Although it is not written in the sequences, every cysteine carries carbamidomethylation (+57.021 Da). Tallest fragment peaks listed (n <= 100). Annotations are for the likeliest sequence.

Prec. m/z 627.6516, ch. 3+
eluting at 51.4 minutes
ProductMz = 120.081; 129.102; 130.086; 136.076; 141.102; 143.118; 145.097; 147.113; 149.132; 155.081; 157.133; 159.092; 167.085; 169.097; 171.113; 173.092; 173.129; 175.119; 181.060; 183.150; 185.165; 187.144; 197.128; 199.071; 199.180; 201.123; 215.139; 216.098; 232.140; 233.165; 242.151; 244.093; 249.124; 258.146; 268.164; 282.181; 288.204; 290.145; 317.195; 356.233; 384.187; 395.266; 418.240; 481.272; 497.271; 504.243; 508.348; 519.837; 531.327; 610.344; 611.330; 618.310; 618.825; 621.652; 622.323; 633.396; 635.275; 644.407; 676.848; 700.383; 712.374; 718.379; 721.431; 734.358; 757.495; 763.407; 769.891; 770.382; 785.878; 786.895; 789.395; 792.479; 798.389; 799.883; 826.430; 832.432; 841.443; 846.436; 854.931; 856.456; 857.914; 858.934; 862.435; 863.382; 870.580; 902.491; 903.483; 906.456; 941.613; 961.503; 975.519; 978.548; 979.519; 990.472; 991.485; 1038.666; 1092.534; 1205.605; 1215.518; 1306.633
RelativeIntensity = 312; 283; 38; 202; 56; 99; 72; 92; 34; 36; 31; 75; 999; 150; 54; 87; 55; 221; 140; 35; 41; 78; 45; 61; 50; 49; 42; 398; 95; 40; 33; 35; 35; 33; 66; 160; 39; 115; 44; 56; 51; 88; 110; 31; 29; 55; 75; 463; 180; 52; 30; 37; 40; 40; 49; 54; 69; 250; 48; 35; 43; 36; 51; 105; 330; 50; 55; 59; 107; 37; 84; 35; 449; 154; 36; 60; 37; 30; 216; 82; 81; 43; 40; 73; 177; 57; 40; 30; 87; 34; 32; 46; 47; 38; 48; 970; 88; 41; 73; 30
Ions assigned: 175.119: y1 +R, 290.145: y2 +D, 504.243: y4 +VD, 635.275: y5 +M, 734.358: y6 +V, 863.382: y7 +E, 991.485: y8 +K, 1092.534: y9 +T, 1205.605: y10 +L, 676.848: y11^2 +F, 798.389: y14^2 +GAD, 854.931: y15^2 +I, 173.092: b2 +AT, 155.081: b2-H2O, 268.164: b3-H2O, 145.097: a2, 621.652: precursor-H2O^3, 242.151: int(IGA), 244.093: int(GAD), 120.081: immonium F
Ranking:
* ATIGADFLTKEVMVDDR | 99%
PTMs: none
Monoisotopic mass: 1879.9350 Da
Matched intensity: 21%
Backbone bonds with an ion: 12 of 16
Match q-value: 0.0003
Species: Homo sapiens
Observed mass: 1879.933 Da
Likely also present: SQPAILLLTAAR/2 at m/z 627.38, with 216.098: b2, 317.195: y3, 384.187: b4, 418.240: y4, 497.271: b5, 531.327: y5, 644.407: y6, 757.495: y7, 870.580: y8, 941.613: y9, 1038.666: y10

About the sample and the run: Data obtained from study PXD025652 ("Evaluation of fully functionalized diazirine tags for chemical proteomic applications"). In terms of species, the sample is from Homo sapiens. Digestion protease: trypsin. Note that the data were acquired on Orbitrap Fusion Lumos with HCD fragmentation.